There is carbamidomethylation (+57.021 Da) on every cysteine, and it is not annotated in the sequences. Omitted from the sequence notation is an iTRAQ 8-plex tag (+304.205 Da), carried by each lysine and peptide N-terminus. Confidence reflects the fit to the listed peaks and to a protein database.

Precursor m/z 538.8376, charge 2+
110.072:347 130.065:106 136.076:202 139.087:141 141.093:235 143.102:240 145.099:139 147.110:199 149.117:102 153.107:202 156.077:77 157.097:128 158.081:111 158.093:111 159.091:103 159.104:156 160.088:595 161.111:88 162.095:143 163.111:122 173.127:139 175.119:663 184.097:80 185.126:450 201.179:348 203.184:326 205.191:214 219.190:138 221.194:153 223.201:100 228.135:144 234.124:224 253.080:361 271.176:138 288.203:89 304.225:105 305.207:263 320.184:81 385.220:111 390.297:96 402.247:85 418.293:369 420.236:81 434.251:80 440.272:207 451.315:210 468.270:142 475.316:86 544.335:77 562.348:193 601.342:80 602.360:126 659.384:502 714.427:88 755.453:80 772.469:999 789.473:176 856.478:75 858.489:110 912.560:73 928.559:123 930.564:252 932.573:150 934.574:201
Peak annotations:
y1	175.119
y6	659.384
b1	418.293
b3	562.348
b5	789.473
y2-NH3	271.176
y5	602.360
y3-NH3	385.220
y1-NH3	158.093
a1	390.297
y2	288.203
b2	475.316
y3	402.247
b3-H2O	544.335
Interpretation: LGSLNLR - 0.99
Chemical formula: C40[13C]7H85N14[15N]O13; Theoretical neutral mass: 1075.6656 Da; Precursor mass error: -4.6 ppm; Explained intensity: 23%; Cleavages seen: 6 of 6; Observed mass: 1075.661 Da; Order not shown by the fragments: none

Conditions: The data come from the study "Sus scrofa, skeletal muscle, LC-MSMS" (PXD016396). Species sampled: Sus scrofa domesticus. Sample conditions: run type: fraction series; strain: Duroc x Landrace x Large White crossbred; material: longissimus dorsi skeletal muscle; multiplexed diets: control (1.31% lysine), lysine deficiency (0.83% lysine), lysine rescue, pooled reference; fraction: 12. Proteolysis was carried out with trypsin. Setup: Orbitrap Fusion, HCD.